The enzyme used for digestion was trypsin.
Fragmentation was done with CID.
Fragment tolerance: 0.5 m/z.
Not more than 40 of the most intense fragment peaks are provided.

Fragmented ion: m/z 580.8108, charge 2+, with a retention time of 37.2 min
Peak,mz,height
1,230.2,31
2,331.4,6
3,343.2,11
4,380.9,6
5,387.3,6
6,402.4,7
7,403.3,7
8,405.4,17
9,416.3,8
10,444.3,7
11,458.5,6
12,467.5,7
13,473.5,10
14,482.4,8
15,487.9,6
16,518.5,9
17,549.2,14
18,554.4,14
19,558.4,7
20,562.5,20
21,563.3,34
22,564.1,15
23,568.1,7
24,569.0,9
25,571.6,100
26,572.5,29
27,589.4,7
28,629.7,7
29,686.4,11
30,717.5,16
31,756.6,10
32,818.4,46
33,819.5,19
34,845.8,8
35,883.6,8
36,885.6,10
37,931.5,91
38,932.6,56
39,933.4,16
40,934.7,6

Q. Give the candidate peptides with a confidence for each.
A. TQITQALEEK
Match confidence: near certain

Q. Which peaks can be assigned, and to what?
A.
230.2: b2
343.2: b3
387.3: y3-H2O
405.4: y3
416.3: a4
444.3: b4
518.5: y4
554.4: b5-H2O
571.6: p-H2O++
589.4: y5
717.5: y6
756.6: b7
818.4: y7
819.5: y7 iso1
885.6: b8
931.5: y8
932.6: y8 iso1